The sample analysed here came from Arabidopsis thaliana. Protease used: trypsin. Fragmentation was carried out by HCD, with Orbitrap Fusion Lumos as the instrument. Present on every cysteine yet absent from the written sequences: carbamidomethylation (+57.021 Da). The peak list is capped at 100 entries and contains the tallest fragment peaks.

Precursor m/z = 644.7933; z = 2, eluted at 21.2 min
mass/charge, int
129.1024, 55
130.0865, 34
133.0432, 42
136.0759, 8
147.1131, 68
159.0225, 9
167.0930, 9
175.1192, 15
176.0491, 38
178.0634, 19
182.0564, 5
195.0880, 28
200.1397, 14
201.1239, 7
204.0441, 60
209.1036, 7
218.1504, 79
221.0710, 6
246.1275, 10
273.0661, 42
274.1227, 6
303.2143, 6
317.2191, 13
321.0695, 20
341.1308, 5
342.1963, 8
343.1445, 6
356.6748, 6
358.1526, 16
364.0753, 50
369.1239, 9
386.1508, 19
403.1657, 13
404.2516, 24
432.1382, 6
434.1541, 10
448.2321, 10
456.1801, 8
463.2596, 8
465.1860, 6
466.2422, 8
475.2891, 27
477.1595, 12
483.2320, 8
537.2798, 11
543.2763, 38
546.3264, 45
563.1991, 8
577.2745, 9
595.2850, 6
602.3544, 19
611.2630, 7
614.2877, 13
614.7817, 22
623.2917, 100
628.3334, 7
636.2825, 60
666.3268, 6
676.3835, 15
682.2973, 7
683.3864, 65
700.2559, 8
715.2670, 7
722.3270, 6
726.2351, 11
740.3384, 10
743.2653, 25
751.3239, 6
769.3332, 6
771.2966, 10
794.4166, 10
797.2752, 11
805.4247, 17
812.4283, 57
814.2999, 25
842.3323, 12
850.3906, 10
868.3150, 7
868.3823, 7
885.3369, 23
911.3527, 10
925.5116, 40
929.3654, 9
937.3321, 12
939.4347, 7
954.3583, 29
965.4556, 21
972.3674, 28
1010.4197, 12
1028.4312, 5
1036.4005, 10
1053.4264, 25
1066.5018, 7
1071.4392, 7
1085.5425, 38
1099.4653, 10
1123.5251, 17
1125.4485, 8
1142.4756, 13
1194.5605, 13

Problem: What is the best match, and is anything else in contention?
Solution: [Carbamyl]-CCLEHAASVAK (prob. 90%)

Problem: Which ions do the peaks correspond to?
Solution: [(147.11, "y1 +K"), (218.15, "y2 +A"), (317.22, "y3 +V"), (404.25, "y4 +S"), (475.29, "y5 +A"), (546.33, "y6 +A"), (683.39, "y7 +H"), (342.20, "y7++"), (812.43, "y8 +E"), (925.51, "y9 +L"), (463.26, "y9++"), (1085.54, "y10 +C"), (543.28, "y10++"), (204.04, "b1 +[Carbamyl]-C"), (364.08, "b2 +C"), (477.16, "b3 +L"), (743.27, "b5 +EH"), (814.30, "b6 +A"), (885.34, "b7 +A"), (972.37, "b8 +S"), (1071.44, "b9 +V"), (1142.48, "b10 +A"), (129.10, "y1-H2O"), (130.09, "y1-NH3"), (200.14, "y2-H2O"), (201.12, "y2-NH3"), (794.42, "y8-H2O"), (954.36, "b8-H2O"), (1053.43, "b9-H2O"), (176.05, "a1"), (715.27, "a5"), (636.28, "precursor-NH3++"), (209.10, "HA internal"), (246.13, "CL-CO internal"), (274.12, "CL internal"), (403.17, "CLE internal"), (133.04, "imm. C(cam)")]